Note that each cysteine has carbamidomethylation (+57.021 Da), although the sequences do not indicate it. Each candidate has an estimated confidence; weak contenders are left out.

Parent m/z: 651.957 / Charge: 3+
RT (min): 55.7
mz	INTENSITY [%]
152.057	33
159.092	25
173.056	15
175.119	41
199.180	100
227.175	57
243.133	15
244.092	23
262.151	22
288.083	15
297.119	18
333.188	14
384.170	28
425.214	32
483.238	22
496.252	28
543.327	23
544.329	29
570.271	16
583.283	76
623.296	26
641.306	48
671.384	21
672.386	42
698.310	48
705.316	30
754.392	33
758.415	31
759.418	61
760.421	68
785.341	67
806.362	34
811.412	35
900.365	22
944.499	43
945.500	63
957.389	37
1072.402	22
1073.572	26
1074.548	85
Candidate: M[+15.9949]VHVSAIGADGDSDSAYSR
Certainty: 99%
Not ruled out: nothing close
Modifications: oxidation on M1 | Elemental formula: C79H124N24O32S | Calculated mass: 1952.8534 Da | Matched intensity: 43% | Backbone bonds with an ion: 15 of 18 | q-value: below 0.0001 | Neutral mass: 1952.849 Da | Residues whose order the peaks leave open: M1-H3, A9-D10
Peak identities: int(DG) 173.056; y(1) 175.119; int(GAD) 244.092; y(2) 262.151; int(DGD) 288.083; b(3) 384.170; y(3) 425.214; b(4) 483.238; y(4) 496.252; b(5) 570.271; y(5) 583.283; b(6)-H2O 623.296; b(6) 641.306; y(6) 698.310; b(7) 754.392; y(7) 785.341; b(8) 811.412; y(8) 900.365; y(9) 957.389

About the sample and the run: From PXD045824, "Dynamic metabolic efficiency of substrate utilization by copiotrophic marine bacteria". Species listed for the study: Alteromonas macleodii and Ruegeria pomeroyi DSS-3. Experimental condition: strain: DSS-3; material: cells; medium: glucose + acetate. Protease used: trypsin. Measured on Orbitrap Fusion.